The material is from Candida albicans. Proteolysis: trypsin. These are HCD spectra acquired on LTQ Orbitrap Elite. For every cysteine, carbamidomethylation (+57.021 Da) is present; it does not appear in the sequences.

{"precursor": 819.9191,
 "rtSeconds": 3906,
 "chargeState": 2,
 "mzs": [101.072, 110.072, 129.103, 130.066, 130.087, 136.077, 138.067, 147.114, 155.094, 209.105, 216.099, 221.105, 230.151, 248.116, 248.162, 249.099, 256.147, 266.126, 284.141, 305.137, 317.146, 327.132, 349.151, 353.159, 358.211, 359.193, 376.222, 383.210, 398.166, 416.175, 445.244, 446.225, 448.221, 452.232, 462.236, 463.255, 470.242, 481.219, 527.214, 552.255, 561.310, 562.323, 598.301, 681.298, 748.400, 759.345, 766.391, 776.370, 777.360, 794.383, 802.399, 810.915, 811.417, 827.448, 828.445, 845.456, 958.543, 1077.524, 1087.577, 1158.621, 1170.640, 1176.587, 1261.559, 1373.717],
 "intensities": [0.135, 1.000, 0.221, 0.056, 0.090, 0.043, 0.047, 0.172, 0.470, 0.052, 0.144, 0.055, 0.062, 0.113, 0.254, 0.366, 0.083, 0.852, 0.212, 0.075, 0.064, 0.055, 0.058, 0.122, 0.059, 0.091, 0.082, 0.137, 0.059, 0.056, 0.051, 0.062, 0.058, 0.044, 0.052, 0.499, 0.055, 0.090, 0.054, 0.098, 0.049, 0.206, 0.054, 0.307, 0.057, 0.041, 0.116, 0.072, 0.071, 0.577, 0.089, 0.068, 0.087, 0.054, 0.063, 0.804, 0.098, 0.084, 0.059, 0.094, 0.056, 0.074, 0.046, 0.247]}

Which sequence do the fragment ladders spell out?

The precursor, m/z 819.9191 with charge state 2+, has neutral mass 1637.824 Da.

y series, C-terminal residue first, counted from water plus a proton (19.018):
y1 147.114: +128.096 = K
y2 248.162: +101.048 = T
y3 376.222: +128.060 = Q
y4 463.255: +87.033 = S
y5 562.323: +99.068 = V
y6 748.400: +186.077 = W
y7 845.456: +97.056 = P
y8 958.543: +113.087 = L/I
y9 1087.577: +129.034 = E
y10 1158.621: +71.044 = A
y12 1373.717: +215.096 = tentatively N + T, or Q + S, order unknown
Remainder from the last y ion to MH+: 265.11 = tentatively H + Q, order unknown

b ladder, starting at 1.007 for a proton, read from the N-terminus:
b2 266.126: +265.119 = tentatively H + Q, order unknown
b3 353.159: +87.033 = S
b4 481.219: +128.060 = Q
b5 552.255: +71.036 = A
b6 681.298: +129.043 = E
b7 794.383: +113.085 = L/I
b9 1077.524: +283.141 = tentatively P + W, order unknown
b10 1176.587: +99.063 = V

Sequence with mass gaps: (265.119 Da)SQAELPWVSQTK. Leu and Ile weigh the same, so both are written L.

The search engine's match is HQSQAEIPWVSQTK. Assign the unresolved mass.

HQ weighs 265.117, for the gap of 265.119.
Peptide mass: 1637.816 Da (calculated).

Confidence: near certain, 99%
Marked peaks:
* 101.072 = imm Q
* 110.072 = imm H
* 129.103 = y1-H2O
* 130.087 = y1-NH3
* 147.114 = y1
* 216.099 = QS internal
* 230.151 = y2-H2O
* 248.116 = b2-H2O
* 248.162 = y2
* 249.099 = b2-NH3
* 256.147 = PW-CO internal
* 266.126 = b2
* 284.141 = PW internal
* 317.146 = SQT internal
* 353.159 = b3
* 358.211 = y3-H2O
* 359.193 = y3-NH3
* 376.222 = y3
* 383.210 = PWV internal
* 445.244 = y4-H2O
* 446.225 = b8²⁺
* 463.255 = y4
* 470.242 = PWVS internal
* 481.219 = b4
* 552.255 = b5
* 562.323 = y5
* 598.301 = PWVSQ internal
* 681.298 = b6
* 748.400 = y6
* 766.391 = a7
* 776.370 = b7-H2O
* 777.360 = b7-NH3
* 794.383 = b7
* 810.915 = precursor-H2O²⁺
* 811.417 = precursor-H2O²⁺+i
* 827.448 = y7-H2O
* 845.456 = y7
* 958.543 = y8
* 1077.524 = b9
* 1087.577 = y9
* 1158.621 = y10
* 1176.587 = b10
* 1373.717 = y12